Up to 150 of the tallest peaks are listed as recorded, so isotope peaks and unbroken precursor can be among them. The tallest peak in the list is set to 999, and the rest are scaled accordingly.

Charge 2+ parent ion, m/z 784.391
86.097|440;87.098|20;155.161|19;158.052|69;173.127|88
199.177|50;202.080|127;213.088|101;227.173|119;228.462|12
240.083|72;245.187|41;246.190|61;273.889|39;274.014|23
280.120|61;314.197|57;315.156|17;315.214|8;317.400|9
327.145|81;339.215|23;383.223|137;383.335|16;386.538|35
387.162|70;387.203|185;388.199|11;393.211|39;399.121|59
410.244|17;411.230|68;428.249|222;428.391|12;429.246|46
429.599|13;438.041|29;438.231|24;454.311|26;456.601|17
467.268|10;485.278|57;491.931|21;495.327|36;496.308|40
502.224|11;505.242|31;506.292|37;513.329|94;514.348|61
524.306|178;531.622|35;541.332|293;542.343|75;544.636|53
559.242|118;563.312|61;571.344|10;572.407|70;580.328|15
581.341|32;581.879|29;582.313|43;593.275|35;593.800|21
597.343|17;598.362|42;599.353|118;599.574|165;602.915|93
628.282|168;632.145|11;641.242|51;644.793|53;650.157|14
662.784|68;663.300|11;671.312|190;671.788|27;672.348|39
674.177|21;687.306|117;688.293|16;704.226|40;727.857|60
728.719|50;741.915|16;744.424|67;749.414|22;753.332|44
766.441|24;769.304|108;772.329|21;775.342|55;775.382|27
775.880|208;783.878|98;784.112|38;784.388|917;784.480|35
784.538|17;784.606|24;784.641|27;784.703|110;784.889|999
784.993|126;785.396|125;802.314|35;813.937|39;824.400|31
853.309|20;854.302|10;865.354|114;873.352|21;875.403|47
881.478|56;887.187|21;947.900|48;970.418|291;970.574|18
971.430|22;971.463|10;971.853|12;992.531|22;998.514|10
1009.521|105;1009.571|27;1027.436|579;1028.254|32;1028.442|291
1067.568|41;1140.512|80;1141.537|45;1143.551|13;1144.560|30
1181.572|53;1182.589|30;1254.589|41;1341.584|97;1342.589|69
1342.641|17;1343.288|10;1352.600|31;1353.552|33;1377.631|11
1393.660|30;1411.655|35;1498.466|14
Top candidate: ILSNIGPADGAGDPDR (near certain)
PTMs: none; Elemental formula: C65H106N20O25; Calculated monoisotopic mass: 1566.7638 Da; Intensity explained: 49%; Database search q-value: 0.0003; Observed mass: 1566.767 Da
Identified fragments:
ion	m/z
precursor(2+)	784.388
y11	1027.436
imm(L/I)	86.097
b5	541.332
y10	970.418
y11 isotope	1028.442
b4	428.249
precursor-17(2+)	775.880
y14(2+)	671.312
y3	387.203
b5-17	524.306
internal SN	202.080
b2	227.173
y5	559.242
y7	687.306
b11	1009.521
internal DP	213.088
y14	1341.584
y12	1140.512
y14 isotope	1342.589
b4-17	411.230
y14-17(2+)	662.784
y15(2+)	727.857
b9	881.478
b13	1181.572
a2	199.177
b6	598.362
y13	1254.589
y8	802.314
b15	1393.660
precursor-18(2+)	775.382
b8	766.441
y10 isotope	971.430
b8-17	749.414
y9	873.352
b4-18	410.244
y4	502.224

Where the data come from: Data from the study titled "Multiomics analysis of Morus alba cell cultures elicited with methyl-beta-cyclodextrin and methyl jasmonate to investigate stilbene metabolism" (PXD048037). Sample species: Morus alba. Conditions of this sample: material: suspension culture cells; extract: total protein, phenol extraction, tryptic digest; time: 24 h. Digestion enzyme: trypsin. The measurements used 6550 iFunnel Q-TOF LC/MS as the mass spectrometer and CID for fragmentation.